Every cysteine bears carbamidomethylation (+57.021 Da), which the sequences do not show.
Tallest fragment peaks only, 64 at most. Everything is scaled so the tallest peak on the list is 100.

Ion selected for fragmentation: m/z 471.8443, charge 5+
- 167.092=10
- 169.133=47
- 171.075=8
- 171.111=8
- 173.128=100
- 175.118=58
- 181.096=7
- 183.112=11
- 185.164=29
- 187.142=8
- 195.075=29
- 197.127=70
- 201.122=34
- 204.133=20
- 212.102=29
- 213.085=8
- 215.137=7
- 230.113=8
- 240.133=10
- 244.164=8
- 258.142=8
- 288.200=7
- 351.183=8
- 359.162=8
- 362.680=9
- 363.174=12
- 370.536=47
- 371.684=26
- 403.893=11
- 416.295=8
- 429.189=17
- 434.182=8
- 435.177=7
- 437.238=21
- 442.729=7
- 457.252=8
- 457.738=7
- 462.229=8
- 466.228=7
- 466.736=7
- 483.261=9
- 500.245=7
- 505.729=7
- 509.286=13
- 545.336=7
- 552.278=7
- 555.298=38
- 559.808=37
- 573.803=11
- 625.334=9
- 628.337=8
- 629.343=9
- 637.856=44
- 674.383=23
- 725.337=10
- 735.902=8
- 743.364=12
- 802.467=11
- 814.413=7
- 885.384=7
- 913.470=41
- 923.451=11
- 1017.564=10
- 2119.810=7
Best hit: VCHLNTCPVGVTSQKEELRK - 90%
Formula: C98H167N31O32S2; Calculated monoisotopic mass: 2354.1835 Da; Error: +0.7 ppm; Explained intensity: 18%; Backbone bonds with an ion: 8 of 19; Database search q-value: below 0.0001; Taxon: Phaeodactylum tricornutum; Measured neutral mass: 2354.185 Da; Residues the ladder does not order: V1-T6, C7-V9, G10-V11, S13-Q14, L18-K20
Ion assignments:
- b6++, 363.174
- y3, 416.295
- b7-H2O++, 434.182
- y7-NH3++, 457.252
- y8++, 509.286
- y4, 545.336
- y9++, 559.808
- y11-NH3++, 629.343
- y11++, 637.856
- y5, 674.383
- b6, 725.337
- y6, 802.467
- y8, 1017.564

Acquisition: Origin (species): Phaeodactylum tricornutum. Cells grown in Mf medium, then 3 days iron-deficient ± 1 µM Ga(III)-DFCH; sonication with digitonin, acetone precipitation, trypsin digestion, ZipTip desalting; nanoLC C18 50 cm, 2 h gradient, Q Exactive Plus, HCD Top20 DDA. Conditions of this sample: material: cells. Peptides were produced with trypsin as the protease. Tandem mass spectra were obtained on Q Exactive Plus.